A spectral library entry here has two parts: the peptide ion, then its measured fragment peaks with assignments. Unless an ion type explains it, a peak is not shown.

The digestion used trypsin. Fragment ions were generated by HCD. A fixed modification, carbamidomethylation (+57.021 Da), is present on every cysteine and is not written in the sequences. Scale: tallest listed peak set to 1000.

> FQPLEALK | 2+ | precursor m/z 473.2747
  (120.0808 1000) [immonium F]
  (129.1017 36) [y1-H2O]
  (130.0861 17) [y1-NH3]
  (147.1123 50) [y1]
  (183.1491 64) [internal PL-CO]
  (211.1434 94) [internal PL]
  (248.1391 16) [a2]
  (259.1071 204) [b2-NH3]
  (260.1965 34) [y2]
  (276.1335 271) [b2]
  (314.1692 37) [internal LEA]
  (331.2340 86) [y3]
  (335.7103 89) [y6++]
  (340.1859 97) [internal PLE]
  (390.7330 39) [y7-H2O++]
  (411.2231 242) [internal PLEA]
  (442.2623 14) [y4-H2O]
  (460.2744 84) [y4]
  (524.3100 97) [internal PLEAL]
  (573.3589 35) [y5]
  (652.3947 29) [y6-H2O]
  (670.4121 980) [y6]
Probability correct: 0.99